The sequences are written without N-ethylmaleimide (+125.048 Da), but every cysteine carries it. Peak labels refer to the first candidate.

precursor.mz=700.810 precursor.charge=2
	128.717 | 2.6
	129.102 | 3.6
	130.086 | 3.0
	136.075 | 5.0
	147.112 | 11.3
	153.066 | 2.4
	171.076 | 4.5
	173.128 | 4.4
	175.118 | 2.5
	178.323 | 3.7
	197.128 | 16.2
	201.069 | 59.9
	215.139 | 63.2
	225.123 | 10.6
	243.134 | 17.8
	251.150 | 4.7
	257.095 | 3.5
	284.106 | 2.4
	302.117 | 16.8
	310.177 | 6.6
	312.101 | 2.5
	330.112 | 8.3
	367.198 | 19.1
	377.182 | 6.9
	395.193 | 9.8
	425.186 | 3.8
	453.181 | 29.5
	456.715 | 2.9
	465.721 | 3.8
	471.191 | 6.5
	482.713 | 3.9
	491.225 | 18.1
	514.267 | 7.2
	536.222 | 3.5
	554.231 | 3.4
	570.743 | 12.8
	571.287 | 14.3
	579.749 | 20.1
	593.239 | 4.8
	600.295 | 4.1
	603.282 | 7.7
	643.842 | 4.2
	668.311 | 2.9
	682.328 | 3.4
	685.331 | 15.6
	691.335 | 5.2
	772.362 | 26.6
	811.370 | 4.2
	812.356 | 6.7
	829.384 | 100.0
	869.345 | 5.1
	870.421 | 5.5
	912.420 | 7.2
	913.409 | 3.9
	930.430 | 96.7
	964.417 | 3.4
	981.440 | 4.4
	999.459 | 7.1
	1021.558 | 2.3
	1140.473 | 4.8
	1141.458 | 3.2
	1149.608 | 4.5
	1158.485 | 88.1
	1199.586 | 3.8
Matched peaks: y1 at 147.11, y2 at 310.18, y3 at 367.20, y4 at 514.27, y5 at 571.29, y6 at 685.33, y7 at 772.36, y8 at 829.38, y9 at 930.43, y9^2 at 465.72, y10 at 1158.49, y10^2 at 579.75, b2 at 243.13, b3 at 471.19, y1-H2O at 129.10, y1-NH3 at 130.09, y6-NH3 at 668.31, y8-H2O at 811.37, y8-NH3 at 812.36, y9-H2O at 912.42, y9-NH3 at 913.41, y9-H2O^2 at 456.72, y10-H2O at 1140.47, y10-NH3 at 1141.46, y10-H2O^2 at 570.74, b2-H2O at 225.12, b3-H2O at 453.18, b4-H2O at 554.23, b8-H2O at 869.35, a2 at 215.14, internal CT-CO at 302.12, internal CT-H2O at 312.10, internal CT at 330.11, imm Y at 136.08
Peptide candidates:
#1 ELCTGSNGFGYK: 0.99
Chemical formula: C61H89N15O21S; Calculated mass: 1399.6078 Da; Matched intensity: 75%; Backbone bonds with an ion: 10 of 11; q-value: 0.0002; Order not shown by the fragments: E1-L2

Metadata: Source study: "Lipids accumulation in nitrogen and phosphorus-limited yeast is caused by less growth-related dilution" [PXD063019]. Organisms in this study: Yarrowia lipolytica and Rhodotorula toruloides. Sample details: strain: IFO0880; material: cells; method: label-free data-dependent acquisition, Orbitrap Fusion Lumos. Enzymatic digestion was performed using trypsin. MS2 fragmentation method: HCD.